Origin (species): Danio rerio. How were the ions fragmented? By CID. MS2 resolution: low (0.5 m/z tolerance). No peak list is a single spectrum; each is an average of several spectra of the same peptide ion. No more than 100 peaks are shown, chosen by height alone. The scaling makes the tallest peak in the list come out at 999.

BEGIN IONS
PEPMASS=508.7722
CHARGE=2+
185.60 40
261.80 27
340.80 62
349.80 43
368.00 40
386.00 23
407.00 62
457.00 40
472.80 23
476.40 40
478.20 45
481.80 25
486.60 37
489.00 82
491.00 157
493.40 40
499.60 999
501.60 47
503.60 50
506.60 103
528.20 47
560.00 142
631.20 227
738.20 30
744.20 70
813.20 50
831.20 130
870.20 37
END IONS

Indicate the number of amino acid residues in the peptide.
10 amino acid residues.

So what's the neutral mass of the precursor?
Result 1015.530 Da; calc: (m/z − 1.00728) × 2.

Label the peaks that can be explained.
261.80 -> y2; 489.00 -> y4; 560.00 -> y5; 631.20 -> y6; 744.20 -> y7; 831.20 -> y8; 386.00 -> b4; 457.00 -> b5; 528.20 -> b6; 870.20 -> b9; 813.20 -> y8-H2O; 368.00 -> b4-H2O; 738.20 -> b8-NH3; 499.60 -> p-H2O++

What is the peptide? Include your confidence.
#1 ANSLAANLDK (very high)

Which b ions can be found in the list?
b4, b5, b6 and b9.

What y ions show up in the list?
y2, y4, y5, y6, y7 and y8.

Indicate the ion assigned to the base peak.
Ion p-H2O++ is the peak at m/z 499.60: the whole peptide after loss of water.